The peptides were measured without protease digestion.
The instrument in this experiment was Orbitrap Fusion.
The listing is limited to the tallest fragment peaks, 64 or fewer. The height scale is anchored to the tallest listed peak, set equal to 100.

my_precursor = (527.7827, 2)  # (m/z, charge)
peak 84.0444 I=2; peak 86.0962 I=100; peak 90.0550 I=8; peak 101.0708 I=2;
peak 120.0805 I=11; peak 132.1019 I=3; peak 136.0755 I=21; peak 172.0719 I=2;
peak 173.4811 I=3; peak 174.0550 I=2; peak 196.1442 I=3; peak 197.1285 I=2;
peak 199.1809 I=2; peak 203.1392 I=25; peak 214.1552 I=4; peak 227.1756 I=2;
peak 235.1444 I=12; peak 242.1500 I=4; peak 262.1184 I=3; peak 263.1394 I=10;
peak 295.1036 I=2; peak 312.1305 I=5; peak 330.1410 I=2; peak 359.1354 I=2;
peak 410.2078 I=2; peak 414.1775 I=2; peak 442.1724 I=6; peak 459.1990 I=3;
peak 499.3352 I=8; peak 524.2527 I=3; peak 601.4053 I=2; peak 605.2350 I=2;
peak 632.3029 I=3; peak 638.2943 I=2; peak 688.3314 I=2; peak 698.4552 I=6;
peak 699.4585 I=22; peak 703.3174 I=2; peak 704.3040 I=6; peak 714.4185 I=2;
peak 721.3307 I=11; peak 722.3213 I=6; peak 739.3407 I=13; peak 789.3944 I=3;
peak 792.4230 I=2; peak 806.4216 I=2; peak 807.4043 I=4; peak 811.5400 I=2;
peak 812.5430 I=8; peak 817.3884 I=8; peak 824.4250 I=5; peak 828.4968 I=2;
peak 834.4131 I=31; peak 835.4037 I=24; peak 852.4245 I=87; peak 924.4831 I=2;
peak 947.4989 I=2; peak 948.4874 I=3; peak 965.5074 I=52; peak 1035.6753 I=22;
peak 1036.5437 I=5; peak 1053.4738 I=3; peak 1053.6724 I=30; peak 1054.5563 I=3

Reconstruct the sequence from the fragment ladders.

A precursor at m/z 527.7827 with charge 2+ means a neutral mass of 1053.551 Da.

For the y series, read from the C-terminus and start from water plus a proton (19.018):
y1 90.0550: +71.0372 = A
y2 203.1392: +113.0842 = L/I
y ion 792.4230: +589.2838 = a gap, not read here
Interval from the last y ion to the full peptide (MH+): 262.14 = possibly V + Y (order not shown)

b ladder (N-terminus first), start = proton (1.007):
b2 263.1394: +262.1321 = possibly V + Y (order not shown)
b3 410.2078: +147.0684 = F
b4 524.2527: +114.0449 = N
b ion 638.2943: +114.0416 = maybe N, or G + G
b ion 739.3407: +101.0464 = T
b ion 852.4245: +113.0838 = L/I
b ion 965.5074: +113.0829 = L/I
Beyond the last b ion, up to the whole peptide (MH+, less water): 71.04 = A

That gives (262.1321 Da)FN(114.0416 Da)TLLA; these steps do not settle the rest. Each L may be isoleucine.

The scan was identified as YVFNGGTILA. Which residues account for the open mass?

YV weighs 262.132, for the gap of 262.1321.
GG weighs 114.043, for the gap of 114.0416.
The whole peptide comes to 1053.549 Da, against 1053.551 measured.

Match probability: 99%
Peaks accounted for: 86.10: L/I immonium, 852.42: b8, 965.51: b9, 834.41: b8-H2O, 203.14: y2, 835.40: b8-NH3, 136.08: Y immonium, 739.34: b7, 235.14: a2, 120.08: F immonium, 721.33: b7-H2O, 263.14: b2, 90.06: y1, 722.32: b7-NH3, 824.43: a8, 948.49: b9-NH3, 1054.56: prec, 524.25: b4, 262.12: internal-FN, 199.18: internal-IL-CO, 947.50: b9-H2O, 227.18: internal-IL, 410.21: b3, 792.42: y8, 330.14: internal-NGGT, 638.29: b6, 172.07: internal-NG